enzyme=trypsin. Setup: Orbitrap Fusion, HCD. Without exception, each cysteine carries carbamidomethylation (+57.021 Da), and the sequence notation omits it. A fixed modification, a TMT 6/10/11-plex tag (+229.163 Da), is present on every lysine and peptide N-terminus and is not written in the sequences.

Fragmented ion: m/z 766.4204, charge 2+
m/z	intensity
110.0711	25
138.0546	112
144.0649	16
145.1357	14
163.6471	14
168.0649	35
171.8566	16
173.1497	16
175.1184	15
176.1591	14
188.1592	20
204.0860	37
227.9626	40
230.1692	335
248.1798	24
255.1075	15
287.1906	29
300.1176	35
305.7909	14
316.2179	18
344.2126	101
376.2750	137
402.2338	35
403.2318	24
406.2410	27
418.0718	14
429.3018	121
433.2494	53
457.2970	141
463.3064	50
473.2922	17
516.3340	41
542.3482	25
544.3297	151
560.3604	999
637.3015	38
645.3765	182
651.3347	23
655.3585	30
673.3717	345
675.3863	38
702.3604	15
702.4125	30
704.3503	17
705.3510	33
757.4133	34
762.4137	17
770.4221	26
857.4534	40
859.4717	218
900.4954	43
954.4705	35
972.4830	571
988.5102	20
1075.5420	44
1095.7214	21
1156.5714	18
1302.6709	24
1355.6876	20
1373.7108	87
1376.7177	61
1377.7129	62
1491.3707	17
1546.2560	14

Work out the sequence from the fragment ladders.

In neutral form, the 2+ precursor at m/z 766.4204 has a mass of 1530.826 Da.

Take water plus a proton (19.018) as the start and read the y series from the C-terminus:
y1 376.2750: +357.2572 = K(+229.16)
y2 463.3064: +87.0314 = S
y3 560.3604: +97.0540 = P
y4 675.3863: +115.0259 = D
y5 762.4137: +87.0274 = S
y6 859.4717: +97.0580 = P
y7 988.5102: +129.0385 = E
y8 1075.5420: +87.0318 = S
Gap from the last y ion to MH+: 456.29 = tentatively A + R, or L/I + N, or Q + V, after taking off the terminal +229.16, order unknown

b series, read from the N-terminus, beginning at a proton (1.007):
b1 287.1906: +286.1833 = G with the terminal +229.16
b2 344.2126: +57.0220 = G
b3 457.2970: +113.0844 = L/I
b4 544.3297: +87.0327 = S
b5 673.3717: +129.0420 = E
b6 770.4221: +97.0504 = P
b7 857.4534: +87.0313 = S
b8 972.4830: +115.0296 = D
b10 1156.5714: +184.0884 = tentatively P + S, order unknown
Beyond the last b ion, up to the whole peptide (MH+, less water): 357.25 = K(+229.16)

The spectrum matches GGLSEPSDPSK, whose calculated mass is 1530.830 Da. Note that the steps do not separate L from I.

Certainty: 0.99
Peak identities:
- 230.1692: whole tag
- 287.1906: b_1
- 300.1176: internal PSD
- 316.2179: a_2
- 344.2126: b_2
- 376.2750: y_1
- 429.3018: a_3
- 457.2970: b_3
- 463.3064: y_2
- 516.3340: a_4
- 542.3482: y_3-H2O
- 544.3297: b_4
- 560.3604: y_3
- 645.3765: a_5
- 655.3585: b_5-H2O
- 673.3717: b_5
- 675.3863: y_4
- 757.4133: precursor-H2O++
- 762.4137: y_5
- 770.4221: b_6
- 857.4534: b_7
- 859.4717: y_6
- 954.4705: b_8-H2O
- 972.4830: b_8
- 988.5102: y_7
- 1075.5420: y_8
- 1156.5714: b_10